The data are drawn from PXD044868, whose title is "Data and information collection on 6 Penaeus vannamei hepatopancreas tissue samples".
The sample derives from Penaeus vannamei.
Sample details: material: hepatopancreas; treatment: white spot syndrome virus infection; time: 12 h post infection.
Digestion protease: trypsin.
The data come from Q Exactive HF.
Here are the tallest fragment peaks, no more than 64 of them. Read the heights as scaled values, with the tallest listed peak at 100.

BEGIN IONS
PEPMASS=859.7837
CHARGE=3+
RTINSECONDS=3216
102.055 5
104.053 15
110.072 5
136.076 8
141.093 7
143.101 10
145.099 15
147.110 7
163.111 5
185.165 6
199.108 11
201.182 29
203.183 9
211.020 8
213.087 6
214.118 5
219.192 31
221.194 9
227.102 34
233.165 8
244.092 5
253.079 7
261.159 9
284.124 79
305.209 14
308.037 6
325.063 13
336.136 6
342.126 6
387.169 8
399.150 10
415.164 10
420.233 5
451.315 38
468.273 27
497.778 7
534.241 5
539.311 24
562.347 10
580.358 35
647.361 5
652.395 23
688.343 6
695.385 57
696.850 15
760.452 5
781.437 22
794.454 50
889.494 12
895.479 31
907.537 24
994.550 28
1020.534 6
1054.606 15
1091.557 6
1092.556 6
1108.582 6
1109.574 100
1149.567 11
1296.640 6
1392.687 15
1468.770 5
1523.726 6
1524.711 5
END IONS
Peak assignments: y1 = 451.315, y2 = 580.358, y3 = 695.385, y4 = 794.454, y5 = 907.537, y6 = 1054.606, y10 = 1468.770, b1 = 468.273, b2 = 539.311, b3 = 652.395, b4 = 781.437, b5 = 895.479, b6 = 994.550, b7 = 1109.574, b10 = 1392.687, b11 = 1523.726, y2-18 = 562.347, b7-18 = 1091.557, b7-17 = 1092.556, int. PE-28 = 199.108, int. DP = 213.087, int. NV = 214.118, int. PE = 227.102, int. FL-28 = 233.165, int. EN = 244.092, int. FL = 261.159, int. PEG = 284.124, int. GMF = 336.136, int. DPE = 342.126, int. DPEG = 399.150, int. PEGM = 415.164, immonium E = 102.055, immonium M = 104.053, immonium Y = 136.076, tag ion = 305.209
What it could be:
1. (itraq8)-YALENVDPEGMFLVDEK(itraq8): 0.99
Calculated mass: 2576.3294 Da | Error: -0.0 ppm | Matched intensity: 74% | Bond coverage: 14 of 16 | From protein: Neural-cadherin (C7M84_013360, A0A3R7PEK9) | Protein positions: 353-369 | Neutral mass: 2576.329 Da